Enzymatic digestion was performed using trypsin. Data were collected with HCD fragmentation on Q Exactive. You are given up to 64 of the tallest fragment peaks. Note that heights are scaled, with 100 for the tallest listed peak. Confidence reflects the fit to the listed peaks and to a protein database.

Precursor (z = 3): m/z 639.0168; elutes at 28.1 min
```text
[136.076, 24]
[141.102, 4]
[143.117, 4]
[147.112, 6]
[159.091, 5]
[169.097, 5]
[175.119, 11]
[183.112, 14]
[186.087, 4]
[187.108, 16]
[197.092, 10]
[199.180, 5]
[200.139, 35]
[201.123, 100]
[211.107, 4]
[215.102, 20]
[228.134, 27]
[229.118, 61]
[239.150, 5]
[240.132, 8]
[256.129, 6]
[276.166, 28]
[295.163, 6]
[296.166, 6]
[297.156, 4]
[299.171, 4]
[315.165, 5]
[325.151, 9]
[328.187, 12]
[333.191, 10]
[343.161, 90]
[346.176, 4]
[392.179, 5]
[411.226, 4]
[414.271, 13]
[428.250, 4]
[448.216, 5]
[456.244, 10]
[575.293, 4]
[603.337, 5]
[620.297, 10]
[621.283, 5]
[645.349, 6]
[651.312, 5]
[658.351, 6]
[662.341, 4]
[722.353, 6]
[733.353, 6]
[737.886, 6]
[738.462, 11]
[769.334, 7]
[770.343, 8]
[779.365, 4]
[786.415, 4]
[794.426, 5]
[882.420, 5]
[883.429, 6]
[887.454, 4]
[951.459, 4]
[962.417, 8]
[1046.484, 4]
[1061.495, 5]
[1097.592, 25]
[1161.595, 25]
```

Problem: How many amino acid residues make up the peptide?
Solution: The peptide is 17 residues long.

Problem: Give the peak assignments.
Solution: 175.119 y1, 187.108 a2, 197.092 b2-H2O, 215.102 b2, 276.166 y2, 328.187 b3, 645.349 y11++, 651.312 y5, 658.351 y6-CH4SO, 722.353 y6, 737.886 y13++, 786.415 y7-CH4SO, 794.426 y14++, 887.454 y8-CH4SO, 951.459 y8, 1097.592 y10-CH4SO, 1161.595 y10

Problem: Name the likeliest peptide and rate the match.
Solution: VDIIGQKPLTQAM(+15.99)LDTR
Chance of being right: 99%

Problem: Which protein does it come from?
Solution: Gelsolin (Gel, Q07171), residues 324 to 340.